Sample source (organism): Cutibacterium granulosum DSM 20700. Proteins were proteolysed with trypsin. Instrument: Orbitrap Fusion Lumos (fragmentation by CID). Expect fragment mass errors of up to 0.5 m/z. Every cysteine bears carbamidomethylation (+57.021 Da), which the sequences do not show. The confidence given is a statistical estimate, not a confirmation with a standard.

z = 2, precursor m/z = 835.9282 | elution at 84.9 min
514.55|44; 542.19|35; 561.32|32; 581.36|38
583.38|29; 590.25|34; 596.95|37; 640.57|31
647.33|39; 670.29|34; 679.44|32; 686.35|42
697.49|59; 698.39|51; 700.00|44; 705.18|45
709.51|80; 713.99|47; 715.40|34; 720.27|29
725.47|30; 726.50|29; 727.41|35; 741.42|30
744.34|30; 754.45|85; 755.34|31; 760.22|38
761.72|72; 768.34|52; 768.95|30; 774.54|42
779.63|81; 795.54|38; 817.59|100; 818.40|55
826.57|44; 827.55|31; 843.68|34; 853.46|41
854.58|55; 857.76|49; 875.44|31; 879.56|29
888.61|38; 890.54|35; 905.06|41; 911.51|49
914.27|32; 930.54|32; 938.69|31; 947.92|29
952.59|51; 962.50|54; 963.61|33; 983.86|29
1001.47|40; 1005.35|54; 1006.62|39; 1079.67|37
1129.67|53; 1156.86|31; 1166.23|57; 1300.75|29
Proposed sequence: IISDIFAYTSANMPK - 0.90
PTMs: none; Elemental formula: C76H119N17O23S; Monoisotopic mass: 1669.8385 Da; Error: +2.0 ppm; Share of listed intensity explained: 11%; Bond coverage: 5 of 14; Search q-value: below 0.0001; Protein match: methylmalonyl-CoA mutase (H641_07687, U1GFN7); Protein positions: 220-234; Protein's organism: Cutibacterium granulosum; Measured neutral mass: 1669.842 Da; Residues whose order the peaks leave open: I2-S3, D4-I5, F6-A7, Y8-T9, S10-K15
Fragment assignments: 542.19 (b_5 or y_5-H2O), 647.33 (y_6), 679.44 (y_12^2), 779.63 (y_14^2), 911.51 (y_8), 1129.67 (y_10)